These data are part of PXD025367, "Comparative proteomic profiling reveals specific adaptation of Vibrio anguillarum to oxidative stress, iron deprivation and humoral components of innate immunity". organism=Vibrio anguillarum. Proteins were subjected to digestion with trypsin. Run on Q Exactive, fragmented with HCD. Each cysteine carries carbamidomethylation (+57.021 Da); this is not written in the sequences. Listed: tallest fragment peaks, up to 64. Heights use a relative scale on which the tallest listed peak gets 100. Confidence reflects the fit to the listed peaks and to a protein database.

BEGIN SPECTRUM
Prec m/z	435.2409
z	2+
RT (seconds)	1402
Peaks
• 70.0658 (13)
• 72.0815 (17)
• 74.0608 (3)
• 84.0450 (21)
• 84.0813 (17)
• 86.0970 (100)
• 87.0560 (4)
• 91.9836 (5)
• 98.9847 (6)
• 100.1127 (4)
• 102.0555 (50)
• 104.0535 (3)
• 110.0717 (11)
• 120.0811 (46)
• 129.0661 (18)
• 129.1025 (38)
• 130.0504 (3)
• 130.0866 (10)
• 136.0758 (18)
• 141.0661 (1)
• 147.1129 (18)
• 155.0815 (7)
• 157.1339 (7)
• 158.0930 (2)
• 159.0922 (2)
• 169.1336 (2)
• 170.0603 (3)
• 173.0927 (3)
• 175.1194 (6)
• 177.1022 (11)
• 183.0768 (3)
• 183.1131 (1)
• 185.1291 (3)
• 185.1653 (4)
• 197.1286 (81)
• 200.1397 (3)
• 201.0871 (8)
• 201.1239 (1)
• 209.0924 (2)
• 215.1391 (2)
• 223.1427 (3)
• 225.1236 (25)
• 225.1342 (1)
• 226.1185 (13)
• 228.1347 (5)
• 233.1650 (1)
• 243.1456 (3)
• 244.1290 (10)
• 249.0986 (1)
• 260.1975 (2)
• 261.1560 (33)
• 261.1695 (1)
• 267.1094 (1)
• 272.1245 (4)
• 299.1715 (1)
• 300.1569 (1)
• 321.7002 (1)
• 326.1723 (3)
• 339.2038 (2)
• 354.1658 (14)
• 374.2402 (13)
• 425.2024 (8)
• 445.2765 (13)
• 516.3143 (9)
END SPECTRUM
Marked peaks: 84.0450 [a1+] | 84.0813 [imm K-NH3] | 86.0970 [imm L/I] | 87.0560 [imm N] | 102.0555 [imm E] | 129.1025 [y1-H2O+] | 130.0866 [y1-NH3+] | 147.1129 [y1+] | 157.1339 [int. AL-CO] | 173.0927 [int. EA-CO] | 183.0768 [int. EA-H2O] | 185.1291 [int. AL] | 197.1286 [a2+] | 200.1397 [int. LN-CO] | 201.0871 [int. EA] | 223.1427 [y4++] | 225.1236 [b2+] | 228.1347 [int. LN] | 243.1456 [y2-H2O+] | 244.1290 [y2-NH3+] | 261.1560 [y2+] | 272.1245 [int. EAA] | 299.1715 [int. ALN] | 326.1723 [a3+] | 354.1658 [b3+] | 374.2402 [y3+] | 425.2024 [b4+] | 445.2765 [y4+] | 516.3143 [y5+]
Candidate: [-17.0265]-QIEAALNK
Est. probability: 99%
Lower-ranked matches: none close
Modified residues: cyclisation to pyroglutamate on the N-terminus; Precursor error: +2.1 ppm; Matched intensity: 70%; Backbone bonds with an ion: 6 of 7; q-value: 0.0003; Neutral mass: 868.467 Da